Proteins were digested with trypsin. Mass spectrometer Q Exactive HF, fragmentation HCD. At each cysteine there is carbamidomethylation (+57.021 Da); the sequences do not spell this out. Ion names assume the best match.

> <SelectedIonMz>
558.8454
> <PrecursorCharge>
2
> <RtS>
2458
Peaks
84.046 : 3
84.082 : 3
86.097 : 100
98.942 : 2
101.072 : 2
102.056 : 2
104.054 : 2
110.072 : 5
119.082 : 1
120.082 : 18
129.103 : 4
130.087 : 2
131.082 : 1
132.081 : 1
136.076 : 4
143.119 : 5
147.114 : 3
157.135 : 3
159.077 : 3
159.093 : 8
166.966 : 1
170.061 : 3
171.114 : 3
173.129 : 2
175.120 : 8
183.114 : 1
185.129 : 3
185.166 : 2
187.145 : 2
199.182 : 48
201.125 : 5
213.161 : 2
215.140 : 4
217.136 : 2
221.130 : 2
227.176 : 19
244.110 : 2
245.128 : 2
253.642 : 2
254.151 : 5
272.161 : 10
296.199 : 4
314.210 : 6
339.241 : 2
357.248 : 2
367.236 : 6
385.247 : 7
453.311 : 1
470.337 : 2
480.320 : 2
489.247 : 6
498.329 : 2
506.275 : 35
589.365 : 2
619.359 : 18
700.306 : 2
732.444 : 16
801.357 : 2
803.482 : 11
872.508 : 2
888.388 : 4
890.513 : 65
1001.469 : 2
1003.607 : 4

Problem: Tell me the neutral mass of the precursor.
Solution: Result 1115.676 Da; calc: (m/z − 1.00728) × 2.

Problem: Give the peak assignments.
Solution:
175.120	y1
506.275	y4
619.359	y5
732.444	y6
803.482	y7
890.513	y8
1003.607	y9
227.176	b2
314.210	b3
385.247	b4
498.329	b5
245.128	y2-NH3
489.247	y4-NH3
872.508	y8-H2O
296.199	b3-H2O
367.236	b4-H2O
480.320	b5-H2O
199.182	a2
470.337	a5
131.082	int. SA-CO
157.135	int. AL-CO
159.077	int. SA
173.129	int. LS-CO
183.114	int. LS-H2O
185.129	int. AL
201.125	int. LS
254.151	int. LSA-H2O
272.161	int. LSA
86.097	imm. L/I
120.082	imm. F

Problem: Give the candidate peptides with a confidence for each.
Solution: {"LLSALLPFSR": "99%"}

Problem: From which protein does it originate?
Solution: Rho guanine nucleotide exchange factor 1 (ARHGEF1, A0A3Q2GZS0), residues 868 to 877.

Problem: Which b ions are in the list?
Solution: b2, b3, b4 and b5.